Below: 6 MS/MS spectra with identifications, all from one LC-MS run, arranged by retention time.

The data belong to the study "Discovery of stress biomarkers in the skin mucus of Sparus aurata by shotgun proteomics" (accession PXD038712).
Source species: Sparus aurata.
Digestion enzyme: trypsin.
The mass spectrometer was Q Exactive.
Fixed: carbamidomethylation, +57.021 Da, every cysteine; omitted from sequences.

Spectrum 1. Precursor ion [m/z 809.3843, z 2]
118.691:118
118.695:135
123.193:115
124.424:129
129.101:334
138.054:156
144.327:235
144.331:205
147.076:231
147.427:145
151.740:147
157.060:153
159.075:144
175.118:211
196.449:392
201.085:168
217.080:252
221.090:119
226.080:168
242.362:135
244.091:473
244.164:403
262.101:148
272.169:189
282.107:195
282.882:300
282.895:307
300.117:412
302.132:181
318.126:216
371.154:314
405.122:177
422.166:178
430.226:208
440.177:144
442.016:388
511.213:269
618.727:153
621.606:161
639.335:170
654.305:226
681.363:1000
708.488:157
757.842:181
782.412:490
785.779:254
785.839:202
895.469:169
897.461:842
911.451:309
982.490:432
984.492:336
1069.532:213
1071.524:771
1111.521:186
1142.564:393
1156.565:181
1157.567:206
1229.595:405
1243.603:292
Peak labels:
m/z 244.164: y2 +PK
m/z 430.226: y4 +GE
m/z 897.461: y9
m/z 984.492: y10 +S
m/z 1071.524: y11 +S
m/z 1142.564: y12 +A
m/z 1229.595: y13 +S
m/z 217.080: b2 +ES
m/z 318.126: b3 +T
m/z 129.101: y1-H2O
m/z 300.117: b3-H2O
m/z 371.154: b4-H2O
Potential peptides:
#1 ESTASASSPSPSVGEPK 0.99

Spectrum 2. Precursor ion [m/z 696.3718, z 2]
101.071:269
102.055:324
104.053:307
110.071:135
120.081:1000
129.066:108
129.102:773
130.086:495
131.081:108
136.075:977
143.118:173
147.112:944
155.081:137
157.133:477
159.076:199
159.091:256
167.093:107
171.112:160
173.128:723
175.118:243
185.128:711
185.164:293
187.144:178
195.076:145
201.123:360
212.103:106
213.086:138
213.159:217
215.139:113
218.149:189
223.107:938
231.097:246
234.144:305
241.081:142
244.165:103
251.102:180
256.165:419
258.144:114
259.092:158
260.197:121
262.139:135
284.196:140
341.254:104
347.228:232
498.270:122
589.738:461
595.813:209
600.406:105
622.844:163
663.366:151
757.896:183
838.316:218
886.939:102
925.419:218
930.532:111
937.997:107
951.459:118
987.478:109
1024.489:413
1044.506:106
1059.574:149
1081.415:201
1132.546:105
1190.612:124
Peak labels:
m/z 147.112: y1 +K
m/z 260.197: y2 +L
m/z 347.228: y3 +S
m/z 930.532: y8
m/z 1059.574: y9 +E
m/z 1190.612: y10 +M
m/z 595.813: y10++
m/z 201.123: b2 +SL
m/z 1044.506: b9
m/z 129.102: y1-H2O
m/z 130.086: y1-NH3
m/z 173.128: a2
m/z 101.071: Q immonium
m/z 102.055: E immonium
m/z 104.053: M immonium
Potential peptides:
#1 SLMEQLRGESLK at M+1 0.99

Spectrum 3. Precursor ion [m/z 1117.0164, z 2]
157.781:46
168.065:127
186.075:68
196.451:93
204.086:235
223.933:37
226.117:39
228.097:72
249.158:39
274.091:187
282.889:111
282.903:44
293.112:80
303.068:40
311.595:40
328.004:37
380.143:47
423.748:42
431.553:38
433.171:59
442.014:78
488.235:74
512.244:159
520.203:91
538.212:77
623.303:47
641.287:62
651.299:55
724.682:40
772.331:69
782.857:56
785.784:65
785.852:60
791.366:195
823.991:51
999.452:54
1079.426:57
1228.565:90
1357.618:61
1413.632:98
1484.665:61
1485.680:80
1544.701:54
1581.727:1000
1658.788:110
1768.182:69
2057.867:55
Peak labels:
m/z 512.244: y4
m/z 641.287: y5 +E
m/z 772.331: y6 +M
m/z 999.452: y8 +NL
m/z 1228.565: y10 +QT
m/z 1413.632: y12 +GQ
m/z 1484.665: y13 +A
m/z 1581.727: y14 +P
m/z 791.366: y14++
m/z 293.112: b2 +YE
m/z 380.143: b3 +S
m/z 538.212: b5 +SA
m/z 651.299: b6 +L
m/z 782.857: y14-NH3++
m/z 520.203: b5-H2O
m/z 623.303: a6
m/z 226.117: internal-PAG
m/z 1485.680: y13 13C
Potential peptides:
#1 YESSALPAGQQTNLMEYSSR at M+1 0.99

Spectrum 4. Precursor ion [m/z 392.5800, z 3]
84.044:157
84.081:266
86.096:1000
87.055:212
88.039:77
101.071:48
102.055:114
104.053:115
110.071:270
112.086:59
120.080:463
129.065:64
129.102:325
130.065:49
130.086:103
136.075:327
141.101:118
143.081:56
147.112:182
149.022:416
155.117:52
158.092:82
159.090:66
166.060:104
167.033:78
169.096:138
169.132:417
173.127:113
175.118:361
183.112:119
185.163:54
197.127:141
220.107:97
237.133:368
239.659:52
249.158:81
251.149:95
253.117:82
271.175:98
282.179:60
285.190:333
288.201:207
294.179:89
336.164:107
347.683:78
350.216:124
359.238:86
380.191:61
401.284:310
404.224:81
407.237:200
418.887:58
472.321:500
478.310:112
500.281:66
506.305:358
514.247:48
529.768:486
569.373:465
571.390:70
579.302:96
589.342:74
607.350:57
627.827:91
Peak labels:
m/z 175.118: y1 +R
m/z 288.201: y2 +L
m/z 401.284: y3 +I
m/z 472.321: y4 +A
m/z 569.373: y5 +P
m/z 285.190: y5++
m/z 237.133: b2 +VH
m/z 350.216: b3 +L
m/z 407.237: b4 +G
m/z 506.305: b5 +V
m/z 607.350: b6 +T
m/z 158.092: y1-NH3
m/z 271.175: y2-NH3
m/z 589.342: b6-H2O
m/z 478.310: a5
m/z 141.101: internal-PA-CO
m/z 169.096: internal-PA
m/z 251.149: internal-HL
m/z 282.179: internal-PAI
m/z 86.096: L/I immonium
m/z 110.071: H immonium
m/z 112.086: R-NH3 immonium
Potential peptides:
#1 VHLGVTPAILR 0.99

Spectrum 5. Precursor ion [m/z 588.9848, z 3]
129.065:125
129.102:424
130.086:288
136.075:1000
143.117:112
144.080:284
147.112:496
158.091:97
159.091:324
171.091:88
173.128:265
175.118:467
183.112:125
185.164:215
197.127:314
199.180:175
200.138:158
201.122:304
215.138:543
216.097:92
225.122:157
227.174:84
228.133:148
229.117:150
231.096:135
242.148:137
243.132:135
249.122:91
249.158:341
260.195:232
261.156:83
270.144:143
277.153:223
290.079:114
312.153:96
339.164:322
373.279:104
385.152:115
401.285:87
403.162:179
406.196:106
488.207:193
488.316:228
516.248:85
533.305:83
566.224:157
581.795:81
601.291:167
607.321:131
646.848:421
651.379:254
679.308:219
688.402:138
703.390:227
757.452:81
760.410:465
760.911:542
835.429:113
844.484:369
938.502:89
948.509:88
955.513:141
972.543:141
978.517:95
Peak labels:
m/z 147.112: y1 +K
m/z 260.195: y2 +I
m/z 373.279: y3 +L
m/z 757.452: y6 +QQQ
m/z 844.484: y7 +S
m/z 972.543: y8 +Q
m/z 277.153: b2 +YL
m/z 406.196: b3 +E
m/z 566.224: b4 +C
m/z 679.308: b5 +L
m/z 129.102: y1-H2O
m/z 130.086: y1-NH3
m/z 955.513: y8-NH3
m/z 249.158: a2
m/z 385.152: internal-LEC-H2O
m/z 403.162: internal-LEC
m/z 516.248: internal-LECL
m/z 136.075: Y immonium
Potential peptides:
#1 YLECLLQSQQQLIK at M+1 0.99

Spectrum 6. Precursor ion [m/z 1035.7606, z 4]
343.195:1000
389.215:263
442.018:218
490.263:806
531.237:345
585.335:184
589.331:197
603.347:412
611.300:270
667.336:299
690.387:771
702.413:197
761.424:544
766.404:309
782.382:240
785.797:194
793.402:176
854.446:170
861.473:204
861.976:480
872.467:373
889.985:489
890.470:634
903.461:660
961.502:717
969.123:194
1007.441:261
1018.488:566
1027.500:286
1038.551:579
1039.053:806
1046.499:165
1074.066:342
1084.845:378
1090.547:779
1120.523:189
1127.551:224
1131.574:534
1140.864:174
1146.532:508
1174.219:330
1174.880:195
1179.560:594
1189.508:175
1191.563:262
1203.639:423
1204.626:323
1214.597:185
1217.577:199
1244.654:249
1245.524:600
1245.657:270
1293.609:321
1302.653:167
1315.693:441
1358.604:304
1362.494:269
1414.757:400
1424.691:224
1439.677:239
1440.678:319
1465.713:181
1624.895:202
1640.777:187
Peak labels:
m/z 667.336: y5
m/z 766.404: y6 +V
m/z 903.461: y7 +H
m/z 1018.488: y8 +D
m/z 1131.574: y9 +I
m/z 1244.654: y10 +L
m/z 1315.693: y11 +A
m/z 1414.757: y12 +V
m/z 1624.895: y14 +PI
m/z 861.473: y15++ +P
m/z 889.985: y16++ +G
m/z 1038.551: y19++ +PAE
m/z 1074.066: y20++ +A
m/z 1146.532: y32+++
m/z 1179.560: y33+++ +V
m/z 343.195: b3 +TLQ
m/z 490.263: b4 +F
m/z 603.347: b5 +I
m/z 702.413: b6 +V
m/z 585.335: b5-H2O
m/z 389.215: internal-LQF
m/z 861.976: y15++ 13C
m/z 1039.053: y19++ 13C
m/z 1245.657: y10 13C
Potential peptides:
#1 TLQFIVGEDGTCGANYEHAPAEGPPIVALIDHVVEYTR at M+1 0.85
#2 TLQFIVGEDGTCGAN(deam)YEHAPAEGPPIVALIDHVVEYTR 0.05
The extra dalton could be deamidation or an isotope peak.